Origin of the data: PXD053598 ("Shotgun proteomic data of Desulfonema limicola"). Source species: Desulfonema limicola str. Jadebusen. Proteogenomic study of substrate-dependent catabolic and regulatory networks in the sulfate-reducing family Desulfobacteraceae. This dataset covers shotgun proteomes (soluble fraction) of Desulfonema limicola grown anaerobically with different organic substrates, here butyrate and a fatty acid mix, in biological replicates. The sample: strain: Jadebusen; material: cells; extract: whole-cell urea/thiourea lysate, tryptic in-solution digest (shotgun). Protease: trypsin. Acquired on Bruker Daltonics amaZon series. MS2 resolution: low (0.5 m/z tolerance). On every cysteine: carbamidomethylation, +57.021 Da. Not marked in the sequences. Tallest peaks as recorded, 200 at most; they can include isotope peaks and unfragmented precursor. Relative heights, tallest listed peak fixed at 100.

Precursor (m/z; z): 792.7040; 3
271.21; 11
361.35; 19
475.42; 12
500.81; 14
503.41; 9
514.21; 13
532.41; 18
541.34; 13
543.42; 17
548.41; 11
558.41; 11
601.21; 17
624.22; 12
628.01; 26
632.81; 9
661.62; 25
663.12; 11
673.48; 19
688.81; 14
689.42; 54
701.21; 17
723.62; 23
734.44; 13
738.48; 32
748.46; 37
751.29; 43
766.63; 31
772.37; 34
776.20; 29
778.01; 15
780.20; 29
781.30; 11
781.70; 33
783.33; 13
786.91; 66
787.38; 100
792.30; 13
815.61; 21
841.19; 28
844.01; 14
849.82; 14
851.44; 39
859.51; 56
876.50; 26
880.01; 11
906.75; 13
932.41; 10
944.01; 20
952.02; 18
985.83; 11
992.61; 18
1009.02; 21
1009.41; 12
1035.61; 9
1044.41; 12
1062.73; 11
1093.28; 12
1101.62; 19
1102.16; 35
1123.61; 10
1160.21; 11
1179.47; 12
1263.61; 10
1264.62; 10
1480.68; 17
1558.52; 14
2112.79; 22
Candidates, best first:
* FDKPGENLVISNWQSADNWR (0.99)
Molecular formula: C106H154N30O33; Precursor mass error: -16.5 ppm; Intensity explained: 30%; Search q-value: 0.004; From protein: Antibiotic biosynthesis monooxygenase domain-containing protein (dnl_22110, A0A975B705); Location: 45-64
Fragment ions: 786.91 prec-H2O^3, 859.51 y7-NH3, 751.29 b13^2, 748.46 y6, 738.48 y12^2, 876.50 y7, 661.62 y5, 1101.62 b19^2, 361.35 y2, 601.21 b11^2, 500.81 b9^2, 688.81 y11^2, 475.42 y3, 1062.73 y8, 548.41 b10-H2O^2, 1263.61 y10, 1264.62 y10 iso1